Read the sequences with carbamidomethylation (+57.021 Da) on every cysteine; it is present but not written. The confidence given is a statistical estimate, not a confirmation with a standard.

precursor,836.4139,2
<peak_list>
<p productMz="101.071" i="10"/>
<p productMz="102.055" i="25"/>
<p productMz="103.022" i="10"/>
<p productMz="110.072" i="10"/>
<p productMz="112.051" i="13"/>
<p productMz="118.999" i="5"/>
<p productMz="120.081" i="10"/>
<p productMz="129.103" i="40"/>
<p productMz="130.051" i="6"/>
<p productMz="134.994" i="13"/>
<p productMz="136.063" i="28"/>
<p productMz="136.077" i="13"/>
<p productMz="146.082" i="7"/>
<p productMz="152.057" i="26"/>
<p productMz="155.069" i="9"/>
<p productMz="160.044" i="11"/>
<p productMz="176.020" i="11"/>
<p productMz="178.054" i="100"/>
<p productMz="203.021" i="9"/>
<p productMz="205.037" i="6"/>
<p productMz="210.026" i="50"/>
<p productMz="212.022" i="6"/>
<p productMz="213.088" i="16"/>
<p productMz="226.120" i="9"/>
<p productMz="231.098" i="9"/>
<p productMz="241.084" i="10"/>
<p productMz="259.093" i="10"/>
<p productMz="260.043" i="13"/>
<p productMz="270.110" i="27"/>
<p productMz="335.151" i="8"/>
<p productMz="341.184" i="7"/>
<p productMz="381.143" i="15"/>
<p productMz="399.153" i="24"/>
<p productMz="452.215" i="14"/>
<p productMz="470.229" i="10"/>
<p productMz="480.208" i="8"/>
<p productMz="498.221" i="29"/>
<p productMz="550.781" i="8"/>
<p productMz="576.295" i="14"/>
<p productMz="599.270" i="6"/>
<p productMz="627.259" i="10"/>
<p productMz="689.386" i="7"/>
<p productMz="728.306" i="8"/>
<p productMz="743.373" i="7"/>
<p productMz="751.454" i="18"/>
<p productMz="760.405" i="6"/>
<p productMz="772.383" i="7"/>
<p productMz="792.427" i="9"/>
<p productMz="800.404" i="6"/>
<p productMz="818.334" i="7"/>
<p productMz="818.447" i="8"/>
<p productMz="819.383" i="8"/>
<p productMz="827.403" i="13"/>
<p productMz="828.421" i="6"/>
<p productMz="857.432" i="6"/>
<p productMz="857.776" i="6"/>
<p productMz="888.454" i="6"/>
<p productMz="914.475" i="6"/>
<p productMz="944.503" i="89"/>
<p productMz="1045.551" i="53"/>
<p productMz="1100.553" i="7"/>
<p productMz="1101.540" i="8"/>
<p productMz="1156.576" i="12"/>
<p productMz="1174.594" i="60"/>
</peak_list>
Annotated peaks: 335.151 -> y2 +CR; 576.295 -> y4 +QI; 689.386 -> y5 +I; 944.503 -> y8 +PSA; 1045.551 -> y9 +T; 1174.594 -> y10 +E; 743.373 -> y13^2 +PDV; 130.051 -> b1 +(ac)-S; 399.153 -> b4 +GPD; 498.221 -> b5 +V; 627.259 -> b6 +E; 728.306 -> b7 +T; 1156.576 -> y10-18; 381.143 -> b4-18; 480.208 -> b5-18; 102.055 -> a1; 470.229 -> a5; 599.270 -> a6; 827.403 -> parent-18^2; 270.110 -> GPD internal; 101.071 -> immonium Q
Peptide: (ac)-SGPDVETPSAIQICR, probability 99%
Molecular formula: C69H114N20O26S; Calculated monoisotopic mass: 1670.7934 Da; Error: +11.9 ppm; Cleavages seen: 9 of 14; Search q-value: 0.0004; Observed mass: 1670.813 Da; Order not shown by the fragments: P3-D4, P8-A10, Q12-I13, C14-R15

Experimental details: Sample organism: Homo sapiens. Sample details: genotype: PCSK1 knockout. Proteins were cut into peptides with trypsin. The instrument was Orbitrap Exploris 480.